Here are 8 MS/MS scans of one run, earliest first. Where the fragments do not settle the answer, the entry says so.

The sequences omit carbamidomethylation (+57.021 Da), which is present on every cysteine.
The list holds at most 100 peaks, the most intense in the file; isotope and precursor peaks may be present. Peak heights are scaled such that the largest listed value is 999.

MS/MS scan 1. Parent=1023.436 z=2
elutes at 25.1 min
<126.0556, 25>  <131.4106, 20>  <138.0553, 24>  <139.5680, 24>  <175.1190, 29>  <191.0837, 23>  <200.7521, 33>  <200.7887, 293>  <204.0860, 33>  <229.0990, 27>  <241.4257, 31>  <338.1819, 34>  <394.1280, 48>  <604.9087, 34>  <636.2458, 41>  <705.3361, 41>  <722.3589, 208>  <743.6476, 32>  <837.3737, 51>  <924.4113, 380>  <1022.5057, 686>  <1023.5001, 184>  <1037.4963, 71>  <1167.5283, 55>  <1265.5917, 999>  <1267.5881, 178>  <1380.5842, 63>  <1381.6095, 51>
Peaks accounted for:
175.1190 y1+ +R
1267.5881 y10+
1381.6095 y11+ +N
Peptide candidates:
1. QEEMFNNMEQQYEVAR (60%)

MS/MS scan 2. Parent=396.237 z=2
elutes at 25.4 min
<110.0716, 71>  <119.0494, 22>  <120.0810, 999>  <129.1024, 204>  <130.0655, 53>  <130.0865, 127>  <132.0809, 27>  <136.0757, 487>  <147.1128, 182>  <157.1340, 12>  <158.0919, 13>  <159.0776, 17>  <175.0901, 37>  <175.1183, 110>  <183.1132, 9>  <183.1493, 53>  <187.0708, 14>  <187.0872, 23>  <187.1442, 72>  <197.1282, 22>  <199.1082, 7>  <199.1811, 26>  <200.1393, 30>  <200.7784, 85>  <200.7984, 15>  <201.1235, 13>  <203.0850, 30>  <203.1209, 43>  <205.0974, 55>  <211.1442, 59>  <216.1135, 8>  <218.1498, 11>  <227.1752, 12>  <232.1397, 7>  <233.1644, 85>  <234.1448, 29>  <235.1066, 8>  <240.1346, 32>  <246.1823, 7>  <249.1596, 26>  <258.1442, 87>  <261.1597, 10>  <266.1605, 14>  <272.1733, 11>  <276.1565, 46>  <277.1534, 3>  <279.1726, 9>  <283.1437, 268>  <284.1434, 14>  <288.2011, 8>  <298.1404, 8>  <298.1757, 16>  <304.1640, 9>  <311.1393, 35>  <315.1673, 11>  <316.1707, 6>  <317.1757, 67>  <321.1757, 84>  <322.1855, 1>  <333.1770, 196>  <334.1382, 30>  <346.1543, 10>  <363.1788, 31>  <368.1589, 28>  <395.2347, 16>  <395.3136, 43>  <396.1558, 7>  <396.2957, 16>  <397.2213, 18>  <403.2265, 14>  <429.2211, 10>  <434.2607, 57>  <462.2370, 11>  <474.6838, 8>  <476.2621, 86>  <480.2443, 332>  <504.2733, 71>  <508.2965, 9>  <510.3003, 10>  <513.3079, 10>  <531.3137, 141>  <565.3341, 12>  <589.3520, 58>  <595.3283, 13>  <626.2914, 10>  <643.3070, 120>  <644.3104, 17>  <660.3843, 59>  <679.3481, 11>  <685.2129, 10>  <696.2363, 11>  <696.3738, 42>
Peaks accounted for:
147.1128 y1+ +K
234.1448 y2+ +S
321.1757 y3+ +S
434.2607 y4+ +L
531.3137 y5+ +P
266.1605 y5++
261.1597 b2+ +LF
129.1024 y1-H2O+
130.0865 y1-NH3+
513.3079 y5-H2O+
233.1644 a2+
298.1757 PLS internal
120.0810 imm. F
Peptide candidates:
1. LFPLSSK (75%)

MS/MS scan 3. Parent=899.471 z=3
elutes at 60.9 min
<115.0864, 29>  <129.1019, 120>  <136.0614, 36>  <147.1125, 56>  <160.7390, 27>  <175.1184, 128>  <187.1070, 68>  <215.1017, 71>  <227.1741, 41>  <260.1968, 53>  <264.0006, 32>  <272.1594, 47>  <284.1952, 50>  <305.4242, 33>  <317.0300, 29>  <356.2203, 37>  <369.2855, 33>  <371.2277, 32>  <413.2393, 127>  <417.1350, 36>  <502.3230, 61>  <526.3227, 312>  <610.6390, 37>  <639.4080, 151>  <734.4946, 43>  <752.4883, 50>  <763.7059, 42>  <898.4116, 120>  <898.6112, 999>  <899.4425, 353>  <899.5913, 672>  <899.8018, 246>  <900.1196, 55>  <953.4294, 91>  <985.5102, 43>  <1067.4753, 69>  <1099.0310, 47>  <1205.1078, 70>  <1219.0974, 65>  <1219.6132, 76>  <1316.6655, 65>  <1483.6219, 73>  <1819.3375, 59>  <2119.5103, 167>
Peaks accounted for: nothing assigned
Peptide candidates: unknown

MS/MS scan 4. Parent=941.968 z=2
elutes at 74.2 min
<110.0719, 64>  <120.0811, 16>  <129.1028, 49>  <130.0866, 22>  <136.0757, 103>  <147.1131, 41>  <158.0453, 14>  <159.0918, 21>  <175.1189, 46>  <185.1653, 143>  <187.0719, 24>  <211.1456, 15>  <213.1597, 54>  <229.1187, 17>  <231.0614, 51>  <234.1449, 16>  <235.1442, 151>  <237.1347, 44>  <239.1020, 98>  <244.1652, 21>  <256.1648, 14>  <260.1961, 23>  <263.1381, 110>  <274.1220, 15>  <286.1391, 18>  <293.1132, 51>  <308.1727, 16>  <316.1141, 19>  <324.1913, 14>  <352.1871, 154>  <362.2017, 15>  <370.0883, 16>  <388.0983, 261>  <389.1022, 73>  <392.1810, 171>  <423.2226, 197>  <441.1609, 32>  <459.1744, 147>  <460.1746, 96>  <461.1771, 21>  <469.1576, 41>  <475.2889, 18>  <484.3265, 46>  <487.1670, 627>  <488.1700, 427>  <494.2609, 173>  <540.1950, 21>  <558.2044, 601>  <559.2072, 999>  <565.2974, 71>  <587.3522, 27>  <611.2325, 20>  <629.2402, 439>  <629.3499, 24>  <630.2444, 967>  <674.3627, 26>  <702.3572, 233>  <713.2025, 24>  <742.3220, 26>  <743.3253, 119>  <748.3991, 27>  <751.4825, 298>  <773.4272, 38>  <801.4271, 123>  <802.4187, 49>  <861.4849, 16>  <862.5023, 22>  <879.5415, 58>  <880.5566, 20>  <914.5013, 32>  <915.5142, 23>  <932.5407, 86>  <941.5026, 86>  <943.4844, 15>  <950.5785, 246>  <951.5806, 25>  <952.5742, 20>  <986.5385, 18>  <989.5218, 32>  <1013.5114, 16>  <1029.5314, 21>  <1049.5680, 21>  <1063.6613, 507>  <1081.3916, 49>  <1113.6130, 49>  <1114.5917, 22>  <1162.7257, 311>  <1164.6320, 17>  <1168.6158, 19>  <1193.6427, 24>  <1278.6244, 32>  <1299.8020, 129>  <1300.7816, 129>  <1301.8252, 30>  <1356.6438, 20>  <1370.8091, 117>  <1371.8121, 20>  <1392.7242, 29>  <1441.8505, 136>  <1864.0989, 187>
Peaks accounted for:
147.1131 y1+ +K
260.1961 y2+ +L
587.3522 y5+ +NNV
773.4272 y6+ +W
1029.5314 y8+ +QQ
213.1597 b2+ +IV
129.1028 y1-H2O+
130.0866 y1-NH3+
185.1653 a2+
136.0757 imm. Y
159.0918 imm. W
Peptide candidates:
1. IVGEEYYQQWNNVLK (30%)

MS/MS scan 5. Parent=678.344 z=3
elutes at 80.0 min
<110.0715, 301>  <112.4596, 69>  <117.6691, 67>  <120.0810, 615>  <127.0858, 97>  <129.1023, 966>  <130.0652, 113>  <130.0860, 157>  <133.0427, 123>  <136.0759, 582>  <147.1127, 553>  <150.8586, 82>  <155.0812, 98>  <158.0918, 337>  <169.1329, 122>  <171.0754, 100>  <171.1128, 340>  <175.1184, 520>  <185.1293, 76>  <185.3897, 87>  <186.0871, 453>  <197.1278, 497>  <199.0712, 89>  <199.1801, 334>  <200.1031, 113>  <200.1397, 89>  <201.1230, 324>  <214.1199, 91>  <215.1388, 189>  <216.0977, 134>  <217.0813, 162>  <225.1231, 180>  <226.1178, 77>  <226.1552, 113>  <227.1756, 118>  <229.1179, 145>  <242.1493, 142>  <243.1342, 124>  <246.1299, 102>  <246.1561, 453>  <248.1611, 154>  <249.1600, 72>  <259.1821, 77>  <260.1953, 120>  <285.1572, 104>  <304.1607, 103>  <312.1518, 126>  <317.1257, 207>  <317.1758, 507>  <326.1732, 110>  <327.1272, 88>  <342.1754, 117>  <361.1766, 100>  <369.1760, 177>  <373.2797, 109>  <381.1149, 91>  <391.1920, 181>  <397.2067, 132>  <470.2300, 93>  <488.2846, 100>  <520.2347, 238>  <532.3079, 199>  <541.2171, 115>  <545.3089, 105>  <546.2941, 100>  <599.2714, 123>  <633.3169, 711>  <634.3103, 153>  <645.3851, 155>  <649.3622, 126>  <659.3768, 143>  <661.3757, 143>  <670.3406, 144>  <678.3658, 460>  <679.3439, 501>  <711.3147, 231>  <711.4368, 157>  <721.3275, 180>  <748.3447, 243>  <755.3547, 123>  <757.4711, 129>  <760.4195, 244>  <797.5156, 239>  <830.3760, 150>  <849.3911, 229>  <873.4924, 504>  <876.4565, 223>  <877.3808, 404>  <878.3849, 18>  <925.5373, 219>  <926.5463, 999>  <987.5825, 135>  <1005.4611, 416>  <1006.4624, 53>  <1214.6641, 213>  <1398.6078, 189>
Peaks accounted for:
147.1127 y1+ +K
248.1611 y2+ +T
532.3079 y5+ +GNL
645.3851 y6+ +L
876.4565 y8+ +AC
214.1199 b2+ +VN
342.1754 b3+ +Q
830.3760 b7+
129.1023 y1-H2O+
130.0860 y1-NH3+
133.0427 imm. C(cam)
Peptide candidates:
1. VNQWTSNVVEACLGNLTK (90%)
Modified residues: only the fixed ones; Bonds covered: 8 of 17

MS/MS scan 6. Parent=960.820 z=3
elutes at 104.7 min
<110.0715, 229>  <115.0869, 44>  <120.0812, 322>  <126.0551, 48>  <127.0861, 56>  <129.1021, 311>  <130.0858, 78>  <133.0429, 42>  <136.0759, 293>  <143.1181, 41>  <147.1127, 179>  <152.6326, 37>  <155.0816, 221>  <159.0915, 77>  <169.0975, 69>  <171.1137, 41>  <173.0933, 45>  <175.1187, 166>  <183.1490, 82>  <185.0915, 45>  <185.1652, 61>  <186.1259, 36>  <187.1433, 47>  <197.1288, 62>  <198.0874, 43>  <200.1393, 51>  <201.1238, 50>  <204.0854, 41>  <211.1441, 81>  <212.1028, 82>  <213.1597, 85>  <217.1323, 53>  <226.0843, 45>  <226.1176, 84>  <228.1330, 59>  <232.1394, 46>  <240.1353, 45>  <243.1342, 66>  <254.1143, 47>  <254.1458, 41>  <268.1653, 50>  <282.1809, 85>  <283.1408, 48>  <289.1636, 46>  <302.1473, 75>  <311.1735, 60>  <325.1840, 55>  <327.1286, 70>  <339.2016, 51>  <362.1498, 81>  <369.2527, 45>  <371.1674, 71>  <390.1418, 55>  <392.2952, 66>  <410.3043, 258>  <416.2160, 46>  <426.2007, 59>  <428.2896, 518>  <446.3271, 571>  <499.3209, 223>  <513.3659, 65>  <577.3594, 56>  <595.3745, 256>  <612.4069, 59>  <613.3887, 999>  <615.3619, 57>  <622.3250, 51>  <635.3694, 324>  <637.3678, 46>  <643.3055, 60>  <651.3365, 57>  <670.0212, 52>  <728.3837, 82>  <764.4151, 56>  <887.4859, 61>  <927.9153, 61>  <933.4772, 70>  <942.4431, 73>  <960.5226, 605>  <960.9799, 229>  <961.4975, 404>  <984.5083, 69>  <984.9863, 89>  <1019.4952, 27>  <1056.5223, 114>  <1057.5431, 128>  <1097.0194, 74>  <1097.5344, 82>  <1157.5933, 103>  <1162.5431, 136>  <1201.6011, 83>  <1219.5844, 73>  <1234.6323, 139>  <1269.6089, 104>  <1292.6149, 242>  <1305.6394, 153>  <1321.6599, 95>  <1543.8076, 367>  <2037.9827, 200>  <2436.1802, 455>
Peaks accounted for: nothing assigned
Peptide candidates: no confident match

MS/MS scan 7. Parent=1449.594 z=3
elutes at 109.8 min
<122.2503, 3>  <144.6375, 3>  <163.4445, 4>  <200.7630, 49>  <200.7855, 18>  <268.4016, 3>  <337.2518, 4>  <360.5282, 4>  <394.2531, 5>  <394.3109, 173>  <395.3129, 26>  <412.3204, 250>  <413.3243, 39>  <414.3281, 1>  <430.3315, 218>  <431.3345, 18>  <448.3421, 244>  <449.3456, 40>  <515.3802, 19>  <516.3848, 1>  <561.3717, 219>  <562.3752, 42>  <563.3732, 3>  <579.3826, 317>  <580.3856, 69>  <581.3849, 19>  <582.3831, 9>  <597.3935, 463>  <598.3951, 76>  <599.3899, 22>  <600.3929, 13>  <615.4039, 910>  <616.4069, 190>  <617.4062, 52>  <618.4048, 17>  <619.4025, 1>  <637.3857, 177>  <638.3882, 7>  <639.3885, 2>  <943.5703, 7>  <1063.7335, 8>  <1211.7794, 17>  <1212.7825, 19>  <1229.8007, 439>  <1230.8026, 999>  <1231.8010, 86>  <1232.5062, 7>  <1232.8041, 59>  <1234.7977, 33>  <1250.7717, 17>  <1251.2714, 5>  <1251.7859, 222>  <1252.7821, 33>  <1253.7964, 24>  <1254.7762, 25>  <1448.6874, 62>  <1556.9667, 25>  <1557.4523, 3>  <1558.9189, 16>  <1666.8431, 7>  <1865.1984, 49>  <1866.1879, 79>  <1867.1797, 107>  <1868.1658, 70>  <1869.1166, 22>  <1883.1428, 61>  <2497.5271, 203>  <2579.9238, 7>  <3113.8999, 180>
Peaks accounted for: nothing assigned
Peptide candidates: unknown

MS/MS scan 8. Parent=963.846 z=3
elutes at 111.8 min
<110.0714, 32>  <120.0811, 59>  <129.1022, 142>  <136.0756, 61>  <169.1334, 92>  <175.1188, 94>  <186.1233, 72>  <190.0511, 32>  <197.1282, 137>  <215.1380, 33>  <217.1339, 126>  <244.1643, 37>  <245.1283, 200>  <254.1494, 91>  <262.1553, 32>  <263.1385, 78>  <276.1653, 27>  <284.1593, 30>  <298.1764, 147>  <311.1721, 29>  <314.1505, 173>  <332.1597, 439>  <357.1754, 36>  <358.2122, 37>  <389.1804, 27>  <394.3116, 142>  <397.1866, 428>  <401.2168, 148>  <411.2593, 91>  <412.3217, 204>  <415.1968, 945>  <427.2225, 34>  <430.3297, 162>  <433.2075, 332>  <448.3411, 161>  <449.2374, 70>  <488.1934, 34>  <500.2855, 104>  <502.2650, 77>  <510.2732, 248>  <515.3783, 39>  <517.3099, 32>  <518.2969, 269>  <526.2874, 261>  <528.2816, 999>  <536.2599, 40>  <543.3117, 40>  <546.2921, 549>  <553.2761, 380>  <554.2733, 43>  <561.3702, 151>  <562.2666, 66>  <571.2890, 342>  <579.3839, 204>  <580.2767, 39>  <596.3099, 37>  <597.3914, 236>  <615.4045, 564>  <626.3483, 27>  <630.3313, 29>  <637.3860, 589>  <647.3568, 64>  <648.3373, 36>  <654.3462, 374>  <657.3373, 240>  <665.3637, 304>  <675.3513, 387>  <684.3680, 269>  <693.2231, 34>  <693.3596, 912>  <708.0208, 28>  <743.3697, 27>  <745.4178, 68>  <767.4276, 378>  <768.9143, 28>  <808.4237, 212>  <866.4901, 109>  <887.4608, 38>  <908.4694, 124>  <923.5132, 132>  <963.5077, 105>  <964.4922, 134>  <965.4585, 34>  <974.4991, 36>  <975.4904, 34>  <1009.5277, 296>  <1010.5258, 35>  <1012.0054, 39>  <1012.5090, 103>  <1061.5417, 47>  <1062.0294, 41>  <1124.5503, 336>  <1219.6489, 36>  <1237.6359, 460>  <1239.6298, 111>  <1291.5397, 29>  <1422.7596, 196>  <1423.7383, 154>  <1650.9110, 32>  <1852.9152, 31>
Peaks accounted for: nothing assigned
Peptide candidates: unidentified

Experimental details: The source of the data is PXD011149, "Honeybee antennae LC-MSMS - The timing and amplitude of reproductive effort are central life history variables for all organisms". Material from Apis mellifera was analysed. Digestion of the proteins employed trypsin. Instrument = Q Exactive.